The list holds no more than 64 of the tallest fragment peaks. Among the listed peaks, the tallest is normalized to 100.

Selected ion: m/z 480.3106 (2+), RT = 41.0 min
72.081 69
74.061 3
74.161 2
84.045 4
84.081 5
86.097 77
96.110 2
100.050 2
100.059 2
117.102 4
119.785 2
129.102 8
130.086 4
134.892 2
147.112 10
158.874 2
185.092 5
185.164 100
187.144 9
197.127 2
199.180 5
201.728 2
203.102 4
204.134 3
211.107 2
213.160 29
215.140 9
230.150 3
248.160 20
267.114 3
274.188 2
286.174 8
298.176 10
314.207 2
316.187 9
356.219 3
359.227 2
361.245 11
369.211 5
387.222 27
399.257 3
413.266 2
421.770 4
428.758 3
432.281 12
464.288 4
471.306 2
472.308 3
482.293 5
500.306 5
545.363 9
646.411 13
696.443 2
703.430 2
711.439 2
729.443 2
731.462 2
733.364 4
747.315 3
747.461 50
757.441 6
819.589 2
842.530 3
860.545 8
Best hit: VLTTLAITK (99%)
PTMs: none | Precursor error: +0.4 ppm | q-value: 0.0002 | From protein: Peptidase M24 domain-containing protein (ASPBRDRAFT_210969, A0A1L9U6A5) | Precursor neutral mass: 958.607 Da | Order taken from the database: none
Interpreted peaks: 72.081 imm V, 74.061 imm T, 84.081 imm K-NH3, 86.097 imm L/I, 129.102 y1-H2O, 130.086 y1-NH3, 147.112 y1, 185.092 internal-TT-H2O, 185.164 a2, 187.144 internal-LT-CO, 197.127 internal-LT-H2O, 203.102 internal-TT, 213.160 b2, 215.140 internal-LT, 230.150 y2-H2O, 248.160 y2, 286.174 internal-TLA, 298.176 internal-LTT-H2O, 314.207 b3, 316.187 internal-LTT, 361.245 y3, 387.222 internal-TTLA, 399.257 internal-TLAI, 421.770 y8-H2O(2+), 432.281 y4, 471.306 precursor-H2O(2+), 545.363 y5, 646.411 y6, 729.443 y7-H2O, 747.461 y7, 842.530 y8-H2O, 860.545 y8

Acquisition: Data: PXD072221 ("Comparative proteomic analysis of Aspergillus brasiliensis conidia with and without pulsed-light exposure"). In terms of species, the sample is from Aspergillus brasiliensis CBS 101740. Sample details: strain: CBS 101740; material: conidia; treatment: untreated control; dose: 0 J/cm2. The proteins had been digested by trypsin. Run on Q Exactive HF.